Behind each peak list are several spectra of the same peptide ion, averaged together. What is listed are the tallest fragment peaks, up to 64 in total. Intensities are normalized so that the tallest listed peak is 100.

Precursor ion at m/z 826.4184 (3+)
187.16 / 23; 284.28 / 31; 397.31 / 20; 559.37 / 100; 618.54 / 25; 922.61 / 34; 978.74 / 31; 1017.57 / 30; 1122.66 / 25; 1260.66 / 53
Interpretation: YGATELLLGLSVNENDTKPDEAK
Reliability: tentative
Competing matches: n/a
Fragment assignments: y5 (559.37), y18(2+) (978.74), y9 (1017.57), y11 (1260.66)

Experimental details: This one is from Zea mays. Frag. method: HCD. Low-resolution MS/MS; allow 0.5 m/z on fragment masses.